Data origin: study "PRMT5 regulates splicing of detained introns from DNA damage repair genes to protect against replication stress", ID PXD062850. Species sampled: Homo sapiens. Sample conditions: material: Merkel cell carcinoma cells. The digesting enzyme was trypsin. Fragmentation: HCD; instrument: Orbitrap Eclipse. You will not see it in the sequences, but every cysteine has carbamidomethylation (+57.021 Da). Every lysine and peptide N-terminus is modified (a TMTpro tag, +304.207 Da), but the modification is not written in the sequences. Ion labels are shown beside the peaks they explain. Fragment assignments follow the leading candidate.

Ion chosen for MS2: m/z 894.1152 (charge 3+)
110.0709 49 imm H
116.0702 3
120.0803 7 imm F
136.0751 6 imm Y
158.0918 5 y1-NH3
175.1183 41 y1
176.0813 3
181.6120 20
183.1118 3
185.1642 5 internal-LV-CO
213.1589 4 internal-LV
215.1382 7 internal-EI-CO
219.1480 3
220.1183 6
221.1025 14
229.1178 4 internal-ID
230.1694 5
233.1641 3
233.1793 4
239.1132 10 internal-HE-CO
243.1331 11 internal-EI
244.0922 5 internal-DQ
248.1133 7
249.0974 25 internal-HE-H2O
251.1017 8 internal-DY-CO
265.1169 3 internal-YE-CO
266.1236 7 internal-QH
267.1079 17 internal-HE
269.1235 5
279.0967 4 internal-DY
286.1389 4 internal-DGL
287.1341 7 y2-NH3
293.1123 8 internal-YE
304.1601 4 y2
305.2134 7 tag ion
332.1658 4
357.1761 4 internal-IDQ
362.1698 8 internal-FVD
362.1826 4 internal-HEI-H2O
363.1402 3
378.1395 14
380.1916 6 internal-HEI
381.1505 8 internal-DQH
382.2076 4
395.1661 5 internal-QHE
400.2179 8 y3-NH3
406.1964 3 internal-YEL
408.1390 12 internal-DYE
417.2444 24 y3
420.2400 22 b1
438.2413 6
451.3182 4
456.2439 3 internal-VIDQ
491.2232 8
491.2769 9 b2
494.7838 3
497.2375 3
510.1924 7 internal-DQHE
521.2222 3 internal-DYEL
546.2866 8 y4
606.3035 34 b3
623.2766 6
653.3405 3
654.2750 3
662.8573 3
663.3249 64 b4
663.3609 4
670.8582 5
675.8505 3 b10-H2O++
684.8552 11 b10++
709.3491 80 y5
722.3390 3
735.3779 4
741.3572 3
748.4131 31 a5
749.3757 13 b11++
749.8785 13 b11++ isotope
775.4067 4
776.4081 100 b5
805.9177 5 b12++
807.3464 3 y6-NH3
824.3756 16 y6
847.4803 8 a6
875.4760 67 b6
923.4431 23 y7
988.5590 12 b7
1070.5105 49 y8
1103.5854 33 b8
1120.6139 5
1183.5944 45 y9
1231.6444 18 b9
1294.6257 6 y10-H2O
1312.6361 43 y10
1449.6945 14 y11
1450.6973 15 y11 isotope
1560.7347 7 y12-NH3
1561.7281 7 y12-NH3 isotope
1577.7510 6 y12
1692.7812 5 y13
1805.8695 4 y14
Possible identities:
  DADGLVIDQHEIFVDYELER | firm
PTMs: only the fixed ones; Calculated monoisotopic mass: 2679.3353 Da; Bond coverage: 19 of 19; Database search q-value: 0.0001; From protein: U11/U12 small nuclear ribonucleoprotein 35 kDa protein (SNRNP35, Q16560); Organism: Homo sapiens; Precursor neutral mass: 2679.324 Da